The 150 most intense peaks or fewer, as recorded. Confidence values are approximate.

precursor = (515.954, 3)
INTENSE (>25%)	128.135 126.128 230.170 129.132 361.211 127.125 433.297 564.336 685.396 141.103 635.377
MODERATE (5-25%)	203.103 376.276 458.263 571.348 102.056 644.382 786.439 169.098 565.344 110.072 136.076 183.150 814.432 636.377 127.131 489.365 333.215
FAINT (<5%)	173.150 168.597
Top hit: [+229.1629]-MPINEPAMGK[+229.1629]
Estimated confidence: 99%
Modified residues: a TMT 6/10/11-plex tag on the N-terminus and a TMT 6/10/11-plex tag on K10
Monoisotopic mass: 1544.8461 Da
Cleavages seen: 9 of 9
Measured neutral mass: 1544.840 Da
Residues the ladder does not order: none
Fragment assignments: reporter at 128.135; reporter at 126.128; cleaved tag at 230.170; reporter at 129.132; b1 at 361.211; reporter at 127.125; y2 at 433.297; y3 at 564.336; b4 at 685.396; internal PA-CO at 141.103; y4 at 635.377; y1 at 376.276; b2 at 458.263; b3 at 571.348; imm E at 102.056; a5 at 786.439; internal PA at 169.098; y3 iso1 at 565.344; b5 at 814.432; y4 iso1 at 636.377; reporter at 127.131; a1 at 333.215

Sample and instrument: organism=Danio rerio. Experimental condition: material: liver; time: 21 days exposure. Peptides were produced with trypsin as the protease. Acquired on Q Exactive.